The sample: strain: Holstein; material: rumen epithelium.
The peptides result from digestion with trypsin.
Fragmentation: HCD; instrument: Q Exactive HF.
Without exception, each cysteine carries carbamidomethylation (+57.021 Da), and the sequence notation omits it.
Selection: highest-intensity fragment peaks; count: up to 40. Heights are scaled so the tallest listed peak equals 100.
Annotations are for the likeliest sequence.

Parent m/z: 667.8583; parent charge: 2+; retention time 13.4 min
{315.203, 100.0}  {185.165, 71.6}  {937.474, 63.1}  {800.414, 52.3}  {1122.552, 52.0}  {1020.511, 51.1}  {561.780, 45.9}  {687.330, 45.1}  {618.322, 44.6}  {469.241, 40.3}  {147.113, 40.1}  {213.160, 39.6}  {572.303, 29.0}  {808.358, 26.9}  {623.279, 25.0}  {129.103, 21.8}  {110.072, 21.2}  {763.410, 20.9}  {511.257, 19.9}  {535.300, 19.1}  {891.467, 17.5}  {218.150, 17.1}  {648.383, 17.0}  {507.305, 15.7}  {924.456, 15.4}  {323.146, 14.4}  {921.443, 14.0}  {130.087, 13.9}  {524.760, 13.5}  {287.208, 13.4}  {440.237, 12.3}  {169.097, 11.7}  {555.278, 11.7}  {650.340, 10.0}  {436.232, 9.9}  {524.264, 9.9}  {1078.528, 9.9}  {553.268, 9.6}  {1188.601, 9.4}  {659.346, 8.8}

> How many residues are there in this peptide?
It contains 12 residues.

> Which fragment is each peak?
y1 +K 147.113 | y2 +A 218.150 | y3 +P 315.203 | y5 +QE 572.303 | y6 +D 687.330 | y7 +L 800.414 | y8 +H 937.474 | y8(2+) 469.241 | y10 +GQ 1122.552 | y10(2+) 561.780 | y11(2+) +L 618.322 | b2 +VL 213.160 | b5 +GQH 535.300 | b6 +L 648.383 | b7 +D 763.410 | b8 +Q 891.467 | b9 +E 1020.511 | b11 +PA 1188.601 | y1-H2O 129.103 | y1-NH3 130.087 | y5-NH3 555.278 | y9-H2O(2+) 524.264 | y9-NH3(2+) 524.760 | y10-NH3(2+) 553.268 | a2 185.165 | a5 507.305 | parent-NH3(2+) 659.346 | internal PA 169.097 | internal GQH 323.146 | internal LGQH 436.232 | Imm-H 110.072

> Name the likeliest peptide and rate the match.
VLGQHLDQEPAK
Posterior probability: 0.99
Other contenders: none close